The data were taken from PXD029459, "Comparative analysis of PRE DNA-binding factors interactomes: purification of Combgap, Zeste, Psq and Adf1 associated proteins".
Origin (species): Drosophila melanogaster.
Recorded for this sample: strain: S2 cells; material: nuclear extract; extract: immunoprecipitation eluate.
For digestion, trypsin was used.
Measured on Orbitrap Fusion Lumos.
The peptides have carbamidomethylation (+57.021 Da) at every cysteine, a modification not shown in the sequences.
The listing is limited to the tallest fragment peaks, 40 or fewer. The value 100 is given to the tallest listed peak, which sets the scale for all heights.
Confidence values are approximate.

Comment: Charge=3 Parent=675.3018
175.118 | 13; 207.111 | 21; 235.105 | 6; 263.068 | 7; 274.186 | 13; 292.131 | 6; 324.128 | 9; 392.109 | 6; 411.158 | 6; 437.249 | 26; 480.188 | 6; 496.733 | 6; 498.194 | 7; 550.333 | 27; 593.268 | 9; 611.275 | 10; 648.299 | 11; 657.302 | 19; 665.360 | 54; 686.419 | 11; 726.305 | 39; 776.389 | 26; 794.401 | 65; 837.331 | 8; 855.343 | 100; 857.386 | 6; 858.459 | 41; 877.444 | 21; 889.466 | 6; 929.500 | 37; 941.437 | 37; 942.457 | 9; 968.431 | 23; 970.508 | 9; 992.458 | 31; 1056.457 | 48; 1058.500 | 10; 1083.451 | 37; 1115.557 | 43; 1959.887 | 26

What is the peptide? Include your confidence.
DAHSSLDELDM[Oxidation]EDLYVR
Match probability: 99%
Other contenders: none

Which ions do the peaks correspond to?
855.34 b8; 794.40 y6; 665.36 y5; 1056.46 y8; 726.31 b7; 941.44 y7; 1083.45 b10; 992.46 y8-CH4SO; 550.33 y4; 776.39 y6-H2O; 437.25 y3; 968.43 b9; 877.44 y7-CH4SO; 175.12 y1; 274.19 y2; 611.28 b6; 324.13 b3; 593.27 b6-H2O; 837.33 b8-H2O; 263.07 int DM[Oxidation]; 498.19 b5; 392.11 int DM[Oxidation]E; 480.19 b5-H2O; 411.16 b4
Probably mixed in: SFGEAGDGLVELR/2 at m/z 675.34, with 235.11 b2; 686.42 y6; 858.46 y8; 929.50 y9; 1115.56 y11